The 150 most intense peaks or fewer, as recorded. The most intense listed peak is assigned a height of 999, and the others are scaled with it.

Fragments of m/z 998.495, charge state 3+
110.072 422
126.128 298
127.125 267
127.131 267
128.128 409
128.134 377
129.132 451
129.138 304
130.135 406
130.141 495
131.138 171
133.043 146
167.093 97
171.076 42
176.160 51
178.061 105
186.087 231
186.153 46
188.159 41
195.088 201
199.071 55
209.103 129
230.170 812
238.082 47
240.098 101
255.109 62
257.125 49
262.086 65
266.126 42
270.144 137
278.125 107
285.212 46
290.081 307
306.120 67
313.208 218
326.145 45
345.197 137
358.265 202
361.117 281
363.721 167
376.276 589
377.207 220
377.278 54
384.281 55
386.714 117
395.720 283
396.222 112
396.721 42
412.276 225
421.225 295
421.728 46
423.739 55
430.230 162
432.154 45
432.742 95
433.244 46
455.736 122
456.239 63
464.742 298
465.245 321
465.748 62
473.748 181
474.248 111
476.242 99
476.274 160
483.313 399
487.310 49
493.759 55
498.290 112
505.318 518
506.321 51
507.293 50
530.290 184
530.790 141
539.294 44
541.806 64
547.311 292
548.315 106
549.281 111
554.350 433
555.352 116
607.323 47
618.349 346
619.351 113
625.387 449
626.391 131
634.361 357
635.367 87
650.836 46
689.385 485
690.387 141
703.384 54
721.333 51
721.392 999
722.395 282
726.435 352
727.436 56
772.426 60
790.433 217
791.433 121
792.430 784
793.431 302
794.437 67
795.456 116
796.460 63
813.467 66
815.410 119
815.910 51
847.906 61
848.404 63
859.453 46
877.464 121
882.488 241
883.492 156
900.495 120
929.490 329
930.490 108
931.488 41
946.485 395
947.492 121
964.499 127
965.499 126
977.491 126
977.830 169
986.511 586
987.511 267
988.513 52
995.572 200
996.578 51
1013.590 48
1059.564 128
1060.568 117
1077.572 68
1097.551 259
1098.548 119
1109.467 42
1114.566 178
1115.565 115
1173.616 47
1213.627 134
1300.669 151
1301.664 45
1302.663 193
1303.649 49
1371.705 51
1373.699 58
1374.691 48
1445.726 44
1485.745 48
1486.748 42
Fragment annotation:
721.392,y4
230.170,whole tag
792.430,y5
376.276,y1
986.511,y7
505.318,y2
130.141,reporter ion
689.385,b5
129.132,reporter ion
625.387,b5-CH4SO
554.350,b4-CH4SO
110.072,Imm-H
128.128,reporter ion
130.135,reporter ion
483.313,b3-CH4SO
946.485,b8-H2O
128.134,reporter ion
634.361,y3
726.435,b6-CH4SO
618.349,b4
929.490,y6
465.245,y6++
290.081,int(C(cam)E)
129.138,reporter ion
793.431,y5 13C
126.128,reporter ion
547.311,b3
722.395,y4 13C
361.117,int(C(cam)EA)
127.125,reporter ion
987.511,y7 13C
127.131,reporter ion
1097.551,y8-NH3
186.087,int(AN)
412.276,b2-CH4SO
377.207,b1
790.433,b6
358.265,y1-H2O
195.088,int(GH)
1302.663,b11-CH4SO
1114.566,y8
131.138,reporter ion
476.274,b2
1300.669,y10
133.043,Imm-C(cam)
690.387,b5 13C
1213.627,y9
626.391,b5-CH4SO 13C
209.103,int(HA)
1059.564,b9-H2O
964.499,b8
965.499,b8 13C
877.464,b7
791.433,b6 13C
947.492,b8-H2O 13C
900.495,b8-CH4SO
1098.548,y8-NH3 13C
1060.568,b9-H2O 13C
555.352,b4-CH4SO 13C
1115.565,y8 13C
619.351,b4 13C
549.281,y8-NH3++
930.490,y6 13C
548.315,b3 13C
167.093,int(GH-CO)
635.367,y3 13C
1077.572,b9
794.437,y5 13C2
813.467,b7-CH4SO
262.086,int(C(cam)E-CO)
465.748,y6++ 13C
772.426,b6-H2O
1373.699,b12-CH4SO
727.436,b6-CH4SO 13C
493.759,y7++
377.278,y1 13C
703.384,y4-H2O
988.513,y7 13C2
1371.705,y11
506.321,y2 13C
487.310,y2-H2O
257.125,int(AAN)
1485.745,y12
1374.691,b12-CH4SO 13C
607.323,y9++
1173.616,b10-CH4SO
650.836,y10++
859.453,b7-H2O
1301.664,y10 13C
432.154,int(C(cam)EAA)
1486.748,y12 13C
266.126,int(GHA)
931.488,y6 13C2
Peptide matches:
1. (tmt)-M(ox)VAAATSSLC(cam)EAANASVQGHASEEK(tmt)	confident
Modifications: a TMT 6/10/11-plex tag on the N-terminus, oxidation on M1, carbamidomethylation on C10 and a TMT 6/10/11-plex tag on K25
Chemical formula: C117[13C]8H207N33[15N]2O45S2
Theoretical neutral mass: 2992.4636 Da
Matched intensity: 77%
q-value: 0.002
Protein match: Talin-2 (Tln2, Q71LX4)
Protein's organism: Mus musculus
Observed mass: 2992.463 Da
Residues whose order the peaks leave open: C10-A13

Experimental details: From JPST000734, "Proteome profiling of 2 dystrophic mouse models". Sample origin: Mus musculus. Recorded for this sample: strain: C57BL/6 background; material: tibialis anterior muscle; health: mixed: healthy and Duchenne muscular dystrophy models; multiplexed genotypes: wild type, mdx, mdx52 (3 mice each); fraction: IEF fraction 71. Protein digestion was performed with trypsin. The peptide ions were fragmented by HCD; the mass spectrometer was Q Exactive.